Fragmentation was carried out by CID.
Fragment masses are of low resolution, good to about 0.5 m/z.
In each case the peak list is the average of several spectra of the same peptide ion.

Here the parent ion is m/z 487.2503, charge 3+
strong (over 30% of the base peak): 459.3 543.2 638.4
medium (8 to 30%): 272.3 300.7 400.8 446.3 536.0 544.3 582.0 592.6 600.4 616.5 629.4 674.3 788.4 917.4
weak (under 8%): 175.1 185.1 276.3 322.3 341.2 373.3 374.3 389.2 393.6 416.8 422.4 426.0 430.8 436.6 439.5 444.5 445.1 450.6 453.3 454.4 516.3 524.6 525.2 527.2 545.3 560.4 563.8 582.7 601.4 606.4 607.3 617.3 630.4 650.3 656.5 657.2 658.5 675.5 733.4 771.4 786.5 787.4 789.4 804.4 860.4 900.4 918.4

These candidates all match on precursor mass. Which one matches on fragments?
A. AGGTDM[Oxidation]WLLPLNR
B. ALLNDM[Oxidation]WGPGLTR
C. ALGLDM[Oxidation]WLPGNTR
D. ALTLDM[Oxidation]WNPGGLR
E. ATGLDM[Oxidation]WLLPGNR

ALLNDM[Oxidation]WGPGLTR (B). Count of matched b and y ions: 1 for A, 18 for B, 9 for C, 3 for D and 1 for E.

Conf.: 99%
What each peak is: [(175.1, "y1"), (185.1, "b2"), (272.3, "y5²⁺"), (276.3, "y2"), (300.7, "y6²⁺"), (389.2, "y3"), (446.3, "y4"), (459.3, "b8²⁺"), (536.0, "b10²⁺"), (543.2, "y5"), (544.3, "y5 isotope"), (582.0, "y10²⁺"), (592.6, "b11²⁺"), (600.4, "y6"), (601.4, "y6 isotope"), (629.4, "y11-H2O²⁺"), (638.4, "y11²⁺"), (674.3, "b6"), (786.5, "y7"), (860.4, "b7"), (917.4, "b8"), (918.4, "b8 isotope")]